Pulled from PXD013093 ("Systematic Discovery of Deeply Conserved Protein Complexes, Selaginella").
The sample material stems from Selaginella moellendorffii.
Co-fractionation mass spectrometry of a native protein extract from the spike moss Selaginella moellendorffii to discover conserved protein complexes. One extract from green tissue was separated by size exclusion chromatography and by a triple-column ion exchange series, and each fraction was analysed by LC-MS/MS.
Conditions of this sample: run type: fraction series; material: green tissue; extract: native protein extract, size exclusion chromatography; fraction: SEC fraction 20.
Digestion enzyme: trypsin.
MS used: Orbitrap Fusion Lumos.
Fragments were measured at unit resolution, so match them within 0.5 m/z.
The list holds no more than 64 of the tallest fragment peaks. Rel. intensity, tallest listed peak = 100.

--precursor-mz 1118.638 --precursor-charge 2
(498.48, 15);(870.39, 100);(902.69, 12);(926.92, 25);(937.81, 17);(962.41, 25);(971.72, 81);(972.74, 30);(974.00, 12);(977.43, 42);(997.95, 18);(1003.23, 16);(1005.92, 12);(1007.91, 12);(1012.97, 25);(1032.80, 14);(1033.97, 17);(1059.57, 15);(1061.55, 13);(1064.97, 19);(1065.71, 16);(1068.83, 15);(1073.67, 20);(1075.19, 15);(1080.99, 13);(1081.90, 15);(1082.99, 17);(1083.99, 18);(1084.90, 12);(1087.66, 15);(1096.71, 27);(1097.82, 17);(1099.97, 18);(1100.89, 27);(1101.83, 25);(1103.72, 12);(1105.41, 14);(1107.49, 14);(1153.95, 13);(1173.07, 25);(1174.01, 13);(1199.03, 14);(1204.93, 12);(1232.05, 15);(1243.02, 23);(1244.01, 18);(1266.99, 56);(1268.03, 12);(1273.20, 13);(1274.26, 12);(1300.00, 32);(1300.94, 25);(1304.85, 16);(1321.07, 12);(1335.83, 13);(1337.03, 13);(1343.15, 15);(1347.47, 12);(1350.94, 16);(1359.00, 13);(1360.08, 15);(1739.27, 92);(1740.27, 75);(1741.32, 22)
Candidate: AVTLIPGDGIGPLVTGAVVEVMK [80%]
Measured neutral mass: 2235.261 Da
Labelled peaks:
1032.80 → y10
1243.02 → y12
1300.00 → y13
1739.27 → y18
870.39 → y18^2
926.92 → y19^2
1033.97 → y21^2
498.48 → b5
937.81 → b10
1204.93 → b13
1244.01 → y12 isotope
1300.94 → y13 isotope
1740.27 → y18 isotope